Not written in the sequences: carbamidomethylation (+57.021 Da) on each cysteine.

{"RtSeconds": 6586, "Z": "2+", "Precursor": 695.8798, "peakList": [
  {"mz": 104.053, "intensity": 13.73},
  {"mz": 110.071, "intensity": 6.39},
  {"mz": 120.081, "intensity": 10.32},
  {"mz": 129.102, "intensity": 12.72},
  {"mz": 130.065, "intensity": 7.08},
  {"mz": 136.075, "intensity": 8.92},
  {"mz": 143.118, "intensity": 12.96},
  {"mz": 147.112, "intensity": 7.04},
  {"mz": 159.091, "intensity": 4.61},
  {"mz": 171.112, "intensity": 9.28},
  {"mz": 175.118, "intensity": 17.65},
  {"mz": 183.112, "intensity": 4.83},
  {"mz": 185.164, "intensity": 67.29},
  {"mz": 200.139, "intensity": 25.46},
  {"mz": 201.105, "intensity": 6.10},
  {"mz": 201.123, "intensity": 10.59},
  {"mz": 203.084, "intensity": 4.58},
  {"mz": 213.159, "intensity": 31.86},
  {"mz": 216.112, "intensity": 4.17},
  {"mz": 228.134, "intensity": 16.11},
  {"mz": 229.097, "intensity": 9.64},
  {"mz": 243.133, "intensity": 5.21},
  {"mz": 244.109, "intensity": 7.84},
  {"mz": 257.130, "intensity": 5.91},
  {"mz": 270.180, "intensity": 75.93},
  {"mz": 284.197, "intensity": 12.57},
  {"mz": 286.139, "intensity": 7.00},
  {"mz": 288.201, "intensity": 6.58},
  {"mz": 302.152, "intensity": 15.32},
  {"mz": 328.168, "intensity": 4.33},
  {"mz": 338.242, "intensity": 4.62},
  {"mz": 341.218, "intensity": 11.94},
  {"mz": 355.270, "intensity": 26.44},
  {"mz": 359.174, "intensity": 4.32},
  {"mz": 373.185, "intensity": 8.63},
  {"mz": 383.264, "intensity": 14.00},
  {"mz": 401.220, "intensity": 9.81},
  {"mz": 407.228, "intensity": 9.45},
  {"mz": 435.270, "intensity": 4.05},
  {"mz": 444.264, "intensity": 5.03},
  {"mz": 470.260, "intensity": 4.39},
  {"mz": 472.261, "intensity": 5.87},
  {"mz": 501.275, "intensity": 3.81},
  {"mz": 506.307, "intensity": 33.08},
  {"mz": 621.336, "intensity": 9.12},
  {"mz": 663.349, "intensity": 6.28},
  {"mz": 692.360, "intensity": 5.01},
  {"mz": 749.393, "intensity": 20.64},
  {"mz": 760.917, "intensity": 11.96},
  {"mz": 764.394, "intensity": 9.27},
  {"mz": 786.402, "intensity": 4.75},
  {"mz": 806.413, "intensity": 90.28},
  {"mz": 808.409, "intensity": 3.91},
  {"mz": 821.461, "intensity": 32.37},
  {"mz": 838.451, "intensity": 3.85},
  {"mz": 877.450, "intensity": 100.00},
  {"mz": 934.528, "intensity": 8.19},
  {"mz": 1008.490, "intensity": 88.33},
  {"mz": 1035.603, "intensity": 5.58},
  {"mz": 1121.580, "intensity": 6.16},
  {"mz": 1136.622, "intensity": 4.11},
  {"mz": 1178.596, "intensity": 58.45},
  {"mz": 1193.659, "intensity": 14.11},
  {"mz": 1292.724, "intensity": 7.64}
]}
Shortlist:
- VIGLMAGGADAFLR, 0.99
Calculated mass: 1389.7439 Da | Error: +0.9 ppm | Bond coverage: 11 of 13 | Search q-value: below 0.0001 | From protein: N-acetylmuramic acid 6-phosphate etherase (murQ, A0ABN3ZH25) | Order not fixed by the main ion series: V1-I2, G8-A9
Marked peaks: 104.053 is immonium M, 120.081 is immonium F, 143.118 is int(IG-CO), 171.112 is int(IG), 175.118 is y1, 185.164 is a2, 203.084 is int(MA), 213.159 is b2, 270.180 is b3, 284.197 is int(IGL), 288.201 is y2, 302.152 is int(GLM), 355.270 is a4, 383.264 is b4, 435.270 is y3, 506.307 is y4, 621.336 is y5, 749.393 is y7, 806.413 is y8, 877.450 is y9, 1008.490 is y10, 1121.580 is y11, 1178.596 is y12

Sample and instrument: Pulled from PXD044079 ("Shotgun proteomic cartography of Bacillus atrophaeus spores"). The sample analysed here came from Bacillus atrophaeus ATCC 9372. Sample conditions: strain: ATCC 9372; material: spores; extract: SDS-PAGE single band, trypsin digest. Proteins were digested with trypsin. These spectra were measured on Q Exactive HF.